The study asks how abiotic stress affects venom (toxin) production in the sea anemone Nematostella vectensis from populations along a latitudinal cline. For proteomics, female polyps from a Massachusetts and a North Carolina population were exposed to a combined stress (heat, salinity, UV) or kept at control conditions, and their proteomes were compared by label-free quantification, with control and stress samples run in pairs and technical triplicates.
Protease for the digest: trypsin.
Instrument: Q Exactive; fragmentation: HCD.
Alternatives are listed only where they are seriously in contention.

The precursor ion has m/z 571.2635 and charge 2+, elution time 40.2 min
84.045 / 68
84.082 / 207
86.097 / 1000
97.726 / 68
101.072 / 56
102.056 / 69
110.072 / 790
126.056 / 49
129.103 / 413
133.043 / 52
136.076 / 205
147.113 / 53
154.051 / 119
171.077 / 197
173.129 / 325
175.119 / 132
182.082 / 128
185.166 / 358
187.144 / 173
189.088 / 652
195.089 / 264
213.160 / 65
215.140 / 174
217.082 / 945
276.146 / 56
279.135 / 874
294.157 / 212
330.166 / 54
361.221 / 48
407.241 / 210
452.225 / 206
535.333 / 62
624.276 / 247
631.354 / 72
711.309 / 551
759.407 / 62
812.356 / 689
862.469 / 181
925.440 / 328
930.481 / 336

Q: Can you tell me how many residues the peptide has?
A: Peptide length = 10 residues.

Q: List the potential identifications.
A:
#1 SELTSGDYNR, near certain

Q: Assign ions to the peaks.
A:
84.045	immonium E-18
86.097	immonium L/I
102.056	immonium E
136.076	immonium Y
175.119	y1
187.144	internal LT-28
189.088	a2
215.140	internal LT
217.082	b2
330.166	b3
452.225	y3
624.276	y5
711.309	y6
812.356	y7
925.440	y8

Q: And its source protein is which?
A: ShKT domain-containing protein (NEMVEDRAFT_v1g214461, A7SMA6), residues 95 to 104.

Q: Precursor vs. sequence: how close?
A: The calculated m/z equals 571.2596; accordingly, the error equals +6.8 ppm.